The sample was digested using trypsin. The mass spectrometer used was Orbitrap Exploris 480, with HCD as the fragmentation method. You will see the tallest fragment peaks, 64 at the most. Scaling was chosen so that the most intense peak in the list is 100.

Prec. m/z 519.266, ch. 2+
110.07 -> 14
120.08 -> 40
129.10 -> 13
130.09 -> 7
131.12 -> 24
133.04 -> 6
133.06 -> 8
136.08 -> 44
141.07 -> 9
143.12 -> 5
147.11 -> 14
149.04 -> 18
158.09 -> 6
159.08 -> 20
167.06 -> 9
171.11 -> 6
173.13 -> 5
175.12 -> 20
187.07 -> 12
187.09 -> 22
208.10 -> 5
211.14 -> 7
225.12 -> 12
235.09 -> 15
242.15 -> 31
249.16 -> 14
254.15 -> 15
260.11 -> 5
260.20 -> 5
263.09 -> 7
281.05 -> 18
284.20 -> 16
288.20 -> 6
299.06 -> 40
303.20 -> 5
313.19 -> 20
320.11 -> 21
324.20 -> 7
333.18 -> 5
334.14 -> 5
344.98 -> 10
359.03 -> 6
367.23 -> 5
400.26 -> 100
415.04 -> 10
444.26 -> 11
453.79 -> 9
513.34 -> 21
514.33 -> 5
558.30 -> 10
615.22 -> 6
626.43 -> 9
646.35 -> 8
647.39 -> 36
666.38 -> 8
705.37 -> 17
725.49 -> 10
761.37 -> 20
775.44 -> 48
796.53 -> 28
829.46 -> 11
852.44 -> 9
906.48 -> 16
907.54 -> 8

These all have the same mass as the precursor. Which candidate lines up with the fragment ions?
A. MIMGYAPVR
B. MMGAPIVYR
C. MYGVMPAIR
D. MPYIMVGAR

Answer: B (MMGAPIVYR).

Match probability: 0.98
Ions assigned:
136.08 → imm Y
158.09 → y1-NH3
175.12 → y1
235.09 → a2
260.11 → int(MGA)
263.09 → b2
320.11 → b3
324.20 → y5^2
647.39 → y5
775.44 → y7
906.48 → y8